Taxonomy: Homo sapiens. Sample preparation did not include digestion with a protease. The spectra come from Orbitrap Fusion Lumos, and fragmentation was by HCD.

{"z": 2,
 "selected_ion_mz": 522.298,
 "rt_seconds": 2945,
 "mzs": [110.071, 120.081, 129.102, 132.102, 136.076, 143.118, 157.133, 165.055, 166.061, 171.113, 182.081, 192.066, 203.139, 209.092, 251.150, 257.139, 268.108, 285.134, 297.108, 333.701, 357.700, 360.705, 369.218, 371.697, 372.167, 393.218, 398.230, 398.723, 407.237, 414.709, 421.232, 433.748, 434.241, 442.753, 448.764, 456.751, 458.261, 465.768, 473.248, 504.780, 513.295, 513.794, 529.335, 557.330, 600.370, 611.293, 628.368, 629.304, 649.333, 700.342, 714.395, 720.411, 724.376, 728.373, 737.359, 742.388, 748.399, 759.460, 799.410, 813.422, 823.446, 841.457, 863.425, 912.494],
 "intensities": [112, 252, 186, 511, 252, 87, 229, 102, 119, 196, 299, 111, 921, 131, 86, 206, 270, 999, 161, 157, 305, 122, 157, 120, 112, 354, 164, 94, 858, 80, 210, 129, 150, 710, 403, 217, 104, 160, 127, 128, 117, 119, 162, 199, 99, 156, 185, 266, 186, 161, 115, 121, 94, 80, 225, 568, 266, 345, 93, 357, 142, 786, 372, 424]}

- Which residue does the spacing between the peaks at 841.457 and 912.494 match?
  Subtraction gives 71.037, which matches the residue mass of alanine (A) (71.037).

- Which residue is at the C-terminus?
  Leucine or isoleucine (L/I)

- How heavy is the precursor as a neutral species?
  1042.581 Da, obtained as 2 × (m/z − 1.00728).

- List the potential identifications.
    FHSKEIVAI | firm, 99%

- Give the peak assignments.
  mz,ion
110.071,immonium H
120.081,immonium F
132.102,y1
143.118,int(VA-CO)
171.113,int(VA)
203.139,y2
257.139,a2
285.134,b2
371.697,b6++
372.167,b3
421.232,b7++
448.764,y8++
456.751,b8++
458.261,int(SKEI)
513.295,precursor-H2O++
513.794,precursor-H2O++ 13C
611.293,b5-H2O
629.304,b5
714.395,a6
724.376,b6-H2O
742.388,b6
759.460,y7
823.446,b7-H2O
841.457,b7
912.494,b8

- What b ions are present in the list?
  b2, b3, b5, b6, b7 and b8.